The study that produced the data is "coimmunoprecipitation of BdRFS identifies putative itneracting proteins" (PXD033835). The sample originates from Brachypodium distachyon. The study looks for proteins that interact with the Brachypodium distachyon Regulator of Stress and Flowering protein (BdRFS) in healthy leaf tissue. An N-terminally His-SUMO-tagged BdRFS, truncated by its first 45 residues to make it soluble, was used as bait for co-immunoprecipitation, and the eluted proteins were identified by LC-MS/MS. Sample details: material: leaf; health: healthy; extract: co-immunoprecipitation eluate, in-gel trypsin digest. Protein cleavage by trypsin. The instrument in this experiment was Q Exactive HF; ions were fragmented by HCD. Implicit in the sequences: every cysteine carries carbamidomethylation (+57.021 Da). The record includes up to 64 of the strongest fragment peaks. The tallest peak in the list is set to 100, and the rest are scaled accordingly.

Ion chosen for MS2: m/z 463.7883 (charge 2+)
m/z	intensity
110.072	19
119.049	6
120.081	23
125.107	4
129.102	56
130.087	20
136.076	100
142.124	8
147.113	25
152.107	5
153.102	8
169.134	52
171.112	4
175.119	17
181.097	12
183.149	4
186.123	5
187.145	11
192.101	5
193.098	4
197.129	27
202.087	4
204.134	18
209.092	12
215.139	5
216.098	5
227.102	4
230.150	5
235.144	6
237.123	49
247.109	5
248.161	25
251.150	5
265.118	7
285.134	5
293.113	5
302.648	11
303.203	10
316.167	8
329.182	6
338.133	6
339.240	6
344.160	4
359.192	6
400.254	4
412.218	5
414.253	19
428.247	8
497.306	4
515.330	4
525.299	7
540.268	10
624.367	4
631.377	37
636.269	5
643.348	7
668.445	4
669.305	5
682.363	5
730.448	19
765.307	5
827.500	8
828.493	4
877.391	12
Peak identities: y1 +K at 147.113 | y2 +G at 204.134 | y3 +V at 303.203 | y6 +SQL at 631.377 | y7 +V at 730.448 | y8 +P at 827.500 | y8(2+) at 414.253 | b2 +VP at 197.129 | b6 at 624.367 | y1-18 at 129.102 | y1-17 at 130.087 | y2-18 at 186.123 | a2 at 169.134 | internal SQL at 329.182 | internal PVSQ at 412.218
Possible peptides: {"VPVSQLVGK": "firm, 99%"}
Molecular formula: C42H75N11O12
Share of listed intensity explained: 39%
Bonds covered: 6 of 8
Measured neutral mass: 925.562 Da